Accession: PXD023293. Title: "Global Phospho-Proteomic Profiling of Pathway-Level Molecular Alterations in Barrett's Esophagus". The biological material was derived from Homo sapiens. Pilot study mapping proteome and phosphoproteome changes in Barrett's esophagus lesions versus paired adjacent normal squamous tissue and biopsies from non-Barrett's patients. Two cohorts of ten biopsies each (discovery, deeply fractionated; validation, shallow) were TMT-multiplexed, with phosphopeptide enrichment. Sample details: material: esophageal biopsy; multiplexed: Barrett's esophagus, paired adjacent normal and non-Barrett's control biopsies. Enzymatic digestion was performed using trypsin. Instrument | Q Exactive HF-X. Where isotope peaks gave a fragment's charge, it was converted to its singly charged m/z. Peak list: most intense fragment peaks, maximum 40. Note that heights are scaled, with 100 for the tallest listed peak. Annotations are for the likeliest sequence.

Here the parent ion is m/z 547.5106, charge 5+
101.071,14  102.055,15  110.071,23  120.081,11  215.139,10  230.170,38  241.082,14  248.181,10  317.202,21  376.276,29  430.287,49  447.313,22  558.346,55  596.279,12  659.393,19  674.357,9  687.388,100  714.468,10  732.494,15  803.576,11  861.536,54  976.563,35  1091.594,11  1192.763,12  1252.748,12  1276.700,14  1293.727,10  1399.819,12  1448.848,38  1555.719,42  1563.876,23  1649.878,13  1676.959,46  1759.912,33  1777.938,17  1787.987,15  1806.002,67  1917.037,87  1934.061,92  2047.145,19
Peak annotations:
| m/z | ion |
|---|---|
| 687.388 | b4 |
| 1934.061 | y12 |
| 1917.037 | y12-NH3 |
| 1806.002 | y11 |
| 558.346 | b3 |
| 861.536 | y5 |
| 430.287 | b2 |
| 1676.959 | y10 |
| 1448.848 | y8 |
| 230.170 | intact tag |
| 976.563 | y6 |
| 376.276 | y1 |
| 1563.876 | y9 |
| 317.202 | b1 |
| 659.393 | a4 |
| 2047.145 | y13 |
| 1787.987 | y11-H2O |
| 102.055 | immonium E |
| 732.494 | y4 |
| 101.071 | immonium Q |
| 1091.594 | y7 |
Best candidate: (tmt)-SIQEIQELDK(tmt)DDESLRK(tmt)
Certainty: 0.99
Modifications: a TMT 6/10/11-plex tag on the N-terminus, a TMT 6/10/11-plex tag on K10 and a TMT 6/10/11-plex tag on K17 | Precursor error: +0.1 ppm | Explained intensity: 74% | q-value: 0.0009 | Species: Homo sapiens | Neutral mass: 2732.517 Da